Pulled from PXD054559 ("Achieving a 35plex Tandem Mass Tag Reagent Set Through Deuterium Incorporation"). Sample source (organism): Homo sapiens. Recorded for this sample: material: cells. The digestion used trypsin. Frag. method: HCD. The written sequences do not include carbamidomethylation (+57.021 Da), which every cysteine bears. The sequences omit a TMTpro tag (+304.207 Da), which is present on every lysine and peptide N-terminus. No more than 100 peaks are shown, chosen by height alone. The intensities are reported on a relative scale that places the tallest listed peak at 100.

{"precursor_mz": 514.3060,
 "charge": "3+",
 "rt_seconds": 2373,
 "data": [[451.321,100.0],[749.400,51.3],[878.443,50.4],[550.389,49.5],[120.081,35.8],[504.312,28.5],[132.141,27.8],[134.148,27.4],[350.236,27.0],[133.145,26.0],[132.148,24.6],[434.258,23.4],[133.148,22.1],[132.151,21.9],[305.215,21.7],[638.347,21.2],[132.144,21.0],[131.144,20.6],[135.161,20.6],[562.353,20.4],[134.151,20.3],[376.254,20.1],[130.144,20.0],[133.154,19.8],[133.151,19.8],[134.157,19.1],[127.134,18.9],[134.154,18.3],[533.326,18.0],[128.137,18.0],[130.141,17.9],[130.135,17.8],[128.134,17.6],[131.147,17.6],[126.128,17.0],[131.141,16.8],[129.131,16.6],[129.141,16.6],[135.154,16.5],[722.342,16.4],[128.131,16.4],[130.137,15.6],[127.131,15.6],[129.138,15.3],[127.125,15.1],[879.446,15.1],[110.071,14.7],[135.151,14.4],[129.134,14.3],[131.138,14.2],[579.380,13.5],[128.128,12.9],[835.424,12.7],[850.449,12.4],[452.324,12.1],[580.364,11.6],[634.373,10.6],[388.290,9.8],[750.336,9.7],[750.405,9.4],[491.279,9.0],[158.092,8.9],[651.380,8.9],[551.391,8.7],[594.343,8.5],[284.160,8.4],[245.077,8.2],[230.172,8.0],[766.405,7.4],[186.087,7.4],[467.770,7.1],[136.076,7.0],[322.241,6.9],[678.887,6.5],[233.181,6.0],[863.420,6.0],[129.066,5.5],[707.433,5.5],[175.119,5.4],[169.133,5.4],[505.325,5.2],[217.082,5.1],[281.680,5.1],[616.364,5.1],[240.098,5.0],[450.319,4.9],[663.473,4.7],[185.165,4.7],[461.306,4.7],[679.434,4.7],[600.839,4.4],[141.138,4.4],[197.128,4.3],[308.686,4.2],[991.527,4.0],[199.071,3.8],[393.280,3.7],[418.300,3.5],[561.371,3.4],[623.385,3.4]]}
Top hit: EVTDEIVK, 0.99
Mods: only the fixed ones
Formula: C56[13C]14H119N11[15N]4O22
Theoretical neutral mass: 1539.9005 Da
Error: -2.8 ppm
Matched intensity: 70%
Bonds covered: 7 of 7
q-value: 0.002
Protein match: Tryptophan--tRNA ligase, cytoplasmic (WARS1, P23381)
Protein positions: 451-458
Measured neutral mass: 1539.896 Da
Interpreted peaks:
  126.128 reporter ion
  127.125 reporter ion
  127.131 reporter ion
  127.134 reporter ion
  128.128 reporter ion
  128.131 reporter ion
  128.134 reporter ion
  128.137 reporter ion
  129.131 reporter ion
  129.134 reporter ion
  129.138 reporter ion
  129.141 reporter ion
  130.135 reporter ion
  130.137 reporter ion
  130.141 reporter ion
  130.144 reporter ion
  131.138 reporter ion
  131.141 reporter ion
  131.144 reporter ion
  131.147 reporter ion
  132.141 reporter ion
  132.144 reporter ion
  132.148 reporter ion
  132.151 reporter ion
  133.145 reporter ion
  133.148 reporter ion
  133.151 reporter ion
  133.154 reporter ion
  134.148 reporter ion
  134.151 reporter ion
  134.154 reporter ion
  134.157 reporter ion
  135.151 reporter ion
  135.154 reporter ion
  135.161 reporter ion
  305.215 intact tag
  434.258 b1
  451.321 y1
  452.324 y1 13C
  533.326 b2
  550.389 y2
  551.391 y2 13C
  616.364 b3-H2O
  634.373 b3
  663.473 y3
  749.400 b4
  750.405 b4 13C
  850.449 a5
  878.443 b5
  879.446 b5 13C
  991.527 b6